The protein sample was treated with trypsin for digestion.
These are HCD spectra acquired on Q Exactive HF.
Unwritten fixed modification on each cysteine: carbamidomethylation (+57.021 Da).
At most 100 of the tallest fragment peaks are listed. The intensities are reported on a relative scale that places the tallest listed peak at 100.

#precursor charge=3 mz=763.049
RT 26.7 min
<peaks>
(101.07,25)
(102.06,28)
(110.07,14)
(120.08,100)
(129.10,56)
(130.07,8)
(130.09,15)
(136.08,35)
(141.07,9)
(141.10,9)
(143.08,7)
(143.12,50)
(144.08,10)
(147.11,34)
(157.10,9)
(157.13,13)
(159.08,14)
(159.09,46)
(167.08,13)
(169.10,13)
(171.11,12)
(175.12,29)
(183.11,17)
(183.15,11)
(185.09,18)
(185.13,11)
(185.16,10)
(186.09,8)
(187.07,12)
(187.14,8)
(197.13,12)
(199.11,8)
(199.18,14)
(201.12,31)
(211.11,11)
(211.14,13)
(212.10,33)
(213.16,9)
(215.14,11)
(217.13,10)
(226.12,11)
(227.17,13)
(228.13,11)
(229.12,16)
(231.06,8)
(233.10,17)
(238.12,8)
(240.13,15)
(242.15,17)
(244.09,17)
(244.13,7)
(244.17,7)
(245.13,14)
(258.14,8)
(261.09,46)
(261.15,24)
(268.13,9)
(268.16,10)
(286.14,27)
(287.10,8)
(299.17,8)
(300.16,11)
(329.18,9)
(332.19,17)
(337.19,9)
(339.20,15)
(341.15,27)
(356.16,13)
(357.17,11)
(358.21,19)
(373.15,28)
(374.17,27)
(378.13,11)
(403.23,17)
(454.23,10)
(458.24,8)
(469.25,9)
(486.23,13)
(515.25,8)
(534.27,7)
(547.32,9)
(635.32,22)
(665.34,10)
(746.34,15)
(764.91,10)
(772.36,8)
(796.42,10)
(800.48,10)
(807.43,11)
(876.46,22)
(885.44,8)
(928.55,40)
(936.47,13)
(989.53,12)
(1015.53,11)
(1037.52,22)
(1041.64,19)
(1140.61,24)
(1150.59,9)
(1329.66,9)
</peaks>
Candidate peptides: {"EMLIADGIDPNELLQTMAANK": "99%"}
Elemental formula: C97H163N25O34S2
Calculated mass: 2286.1236 Da
Cleavages seen: 10 of 20
Precursor neutral mass: 2286.125 Da
Order not fixed by the main ion series: E1-M2, I4-D9, P10-L13, L14-Q15
Fragment ions:
147.11  y(1)
261.15  y(2)
332.19  y(3)
403.23  y(4)
534.27  y(5)
635.32  y(6)
876.46  y(8)
665.34  y(12)^2+
261.09  b(2)
374.17  b(3)
129.10  y(1)-18
130.09  y(1)-17
244.13  y(2)-17
746.34  y(7)-17
356.16  b(3)-18
469.25  b(4)-18
102.06  a(1)
233.10  a(2)
244.09  internal ADG
286.14  internal DGI
341.15  internal PNE
357.17  internal NEL
454.23  internal PNEL
101.07  imm Q
Likely also present: ADWLIGAGLLAEGIK (2+, m/z 763.93): b(2) 187.07, b(3) 373.15, b(4) 486.23, y(8) 800.48, y(10) 928.55